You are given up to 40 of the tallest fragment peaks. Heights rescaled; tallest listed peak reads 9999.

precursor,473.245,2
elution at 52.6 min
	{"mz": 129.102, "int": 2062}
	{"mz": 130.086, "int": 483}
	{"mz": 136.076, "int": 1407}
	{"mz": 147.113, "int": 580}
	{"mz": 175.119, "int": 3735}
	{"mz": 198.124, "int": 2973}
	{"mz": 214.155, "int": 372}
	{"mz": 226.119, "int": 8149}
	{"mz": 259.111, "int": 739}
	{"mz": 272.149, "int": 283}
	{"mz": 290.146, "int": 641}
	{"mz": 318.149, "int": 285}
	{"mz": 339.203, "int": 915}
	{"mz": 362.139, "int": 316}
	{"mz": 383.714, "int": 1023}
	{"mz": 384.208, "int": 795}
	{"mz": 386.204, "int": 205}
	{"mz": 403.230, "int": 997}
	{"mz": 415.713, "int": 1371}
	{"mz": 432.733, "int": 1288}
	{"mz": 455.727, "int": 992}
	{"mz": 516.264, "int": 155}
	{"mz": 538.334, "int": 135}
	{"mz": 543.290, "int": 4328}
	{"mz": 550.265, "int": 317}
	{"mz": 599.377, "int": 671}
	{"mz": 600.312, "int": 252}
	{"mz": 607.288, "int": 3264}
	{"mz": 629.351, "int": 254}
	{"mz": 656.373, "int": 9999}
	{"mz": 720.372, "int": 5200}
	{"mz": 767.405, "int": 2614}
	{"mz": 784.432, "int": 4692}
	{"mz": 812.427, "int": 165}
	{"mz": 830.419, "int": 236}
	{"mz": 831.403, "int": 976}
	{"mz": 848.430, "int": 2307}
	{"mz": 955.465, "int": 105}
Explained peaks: [(175.119, "y1"), (290.146, "y2"), (403.230, "y3"), (550.265, "y4"), (607.288, "y5"), (720.372, "y6"), (848.430, "y7"), (226.119, "b2"), (339.203, "b3"), (386.204, "y3-NH3"), (543.290, "y5-CH4SO"), (656.373, "y6-CH4SO"), (784.432, "y7-CH4SO"), (830.419, "y7-H2O"), (831.403, "y7-NH3"), (415.713, "y7-H2O^2"), (198.124, "a2"), (318.149, "internal-LGM[+15.9949]")]
Peptide call: PQLGM[+15.9949]IDR
Match confidence: very strong, 99%
Modified residues: oxidation on M5
Molecular formula: C39H68N12O13S
Calculated monoisotopic mass: 944.4750 Da
Intensity explained: 77%
Cleavages seen: 7 of 7
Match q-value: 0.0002
Protein's organism: Homo sapiens
Residues whose order the peaks leave open: none

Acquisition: Sample species: Homo sapiens. The protease used was trypsin. Precursors were fragmented using HCD; instrument: Orbitrap Exploris 480.